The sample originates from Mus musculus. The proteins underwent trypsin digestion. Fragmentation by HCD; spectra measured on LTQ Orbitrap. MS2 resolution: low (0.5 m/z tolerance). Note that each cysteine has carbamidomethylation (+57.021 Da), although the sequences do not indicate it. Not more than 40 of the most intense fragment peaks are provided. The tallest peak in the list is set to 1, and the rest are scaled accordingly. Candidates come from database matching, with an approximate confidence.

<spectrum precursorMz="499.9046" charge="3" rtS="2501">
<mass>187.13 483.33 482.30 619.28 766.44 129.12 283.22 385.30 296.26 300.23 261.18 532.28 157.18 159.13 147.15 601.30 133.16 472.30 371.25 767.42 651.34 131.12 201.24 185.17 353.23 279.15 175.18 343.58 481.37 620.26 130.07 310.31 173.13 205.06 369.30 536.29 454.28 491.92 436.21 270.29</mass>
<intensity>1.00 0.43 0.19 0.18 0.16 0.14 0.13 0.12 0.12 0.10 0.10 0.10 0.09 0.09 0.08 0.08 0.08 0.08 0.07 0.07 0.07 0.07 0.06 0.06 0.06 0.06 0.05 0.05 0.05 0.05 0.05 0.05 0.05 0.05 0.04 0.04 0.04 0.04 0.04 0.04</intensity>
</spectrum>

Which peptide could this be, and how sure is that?
RIDM[Oxidation]SLDDFQNK (confidence 0.99)

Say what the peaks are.
129.12	a1 or y1-H2O
131.12	y2 2+
147.15	y1
261.18	y2
270.29	b2
310.31	b5 2+
371.25	y3-H2O
385.30	b3
483.33	y8 2+
532.28	b4
536.29	y4
601.30	b5-H2O
619.28	b5 or b10 2+
651.34	y5
766.44	y6
767.42	y6 13C

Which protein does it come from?
BCLAF1 and THRAP3 family member 3 (Bclaf3, A2AG58), residues 537 to 548.

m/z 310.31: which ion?
m/z 310.31 = b5 2+; the first 5 residues (RIDMS), charge 2+.

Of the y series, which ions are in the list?
y1, y2, y4, y5, y6 and y8.